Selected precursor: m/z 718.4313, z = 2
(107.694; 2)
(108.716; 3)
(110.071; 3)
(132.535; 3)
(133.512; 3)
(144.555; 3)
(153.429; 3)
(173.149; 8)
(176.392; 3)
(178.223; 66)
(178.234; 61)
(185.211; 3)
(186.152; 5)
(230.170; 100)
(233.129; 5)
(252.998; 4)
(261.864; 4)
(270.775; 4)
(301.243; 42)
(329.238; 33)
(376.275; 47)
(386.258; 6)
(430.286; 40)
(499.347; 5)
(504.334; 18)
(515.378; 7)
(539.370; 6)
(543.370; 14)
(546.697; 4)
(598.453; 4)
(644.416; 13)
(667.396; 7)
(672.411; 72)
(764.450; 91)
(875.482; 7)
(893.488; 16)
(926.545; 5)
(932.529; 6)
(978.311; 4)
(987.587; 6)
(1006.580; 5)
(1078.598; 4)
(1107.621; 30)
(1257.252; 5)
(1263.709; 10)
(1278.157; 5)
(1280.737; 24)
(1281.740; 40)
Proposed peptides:
  [TMT6plex]-VTIEPYQK[TMT6plex] (0.99)
Chemical formula: C61[13C]8H112N12[15N]2O18 | Cleavages seen: 7 of 7 | Taxon: Rattus norvegicus | Stretches of unproven order: none
Peaks accounted for: y_1 at 376.275, y_2 at 504.334, y_3 at 667.396, y_4 at 764.450, y_5 at 893.488, y_6 at 1006.580, y_7 at 1107.621, b_1 at 329.238, b_2 at 430.286, b_3 at 543.370, b_4 at 672.411, b_6 at 932.529, y_5-H2O at 875.482, a_1 at 301.243, a_3 at 515.378, a_4 at 644.416, intact tag at 230.170

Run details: The biological source of the sample is Rattus norvegicus. Proteolysis: trypsin. MS instrument: Q Exactive | fragmentation: HCD.